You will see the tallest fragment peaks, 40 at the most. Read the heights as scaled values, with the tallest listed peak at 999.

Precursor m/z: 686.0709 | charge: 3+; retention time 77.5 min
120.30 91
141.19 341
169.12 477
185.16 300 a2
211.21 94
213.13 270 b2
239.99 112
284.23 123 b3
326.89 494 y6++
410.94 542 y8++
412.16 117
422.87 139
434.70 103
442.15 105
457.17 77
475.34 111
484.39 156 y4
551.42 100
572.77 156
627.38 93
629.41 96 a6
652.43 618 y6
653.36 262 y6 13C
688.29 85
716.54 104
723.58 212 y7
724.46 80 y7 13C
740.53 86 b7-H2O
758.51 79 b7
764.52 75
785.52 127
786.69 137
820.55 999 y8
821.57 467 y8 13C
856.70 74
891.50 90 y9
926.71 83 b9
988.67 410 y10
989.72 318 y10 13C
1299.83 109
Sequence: IVAPLYTPAAAPAPAPAPLVR
How sure: 0.99
Modifications: none | Formula: C98H158N24O24 | Monoisotopic mass: 2055.1881 Da | Precursor mass error: +1.4 ppm

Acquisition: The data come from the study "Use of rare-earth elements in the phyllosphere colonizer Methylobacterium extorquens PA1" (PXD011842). This sample is of Methylorubrum extorquens PA1 origin. Conditions of this sample: strain: PA1; material: bacterial cells. The digest was prepared with trypsin. Acquisition details: instrument Orbitrap Fusion, fragmentation HCD. Fragment m/z values are accurate only to about 0.5.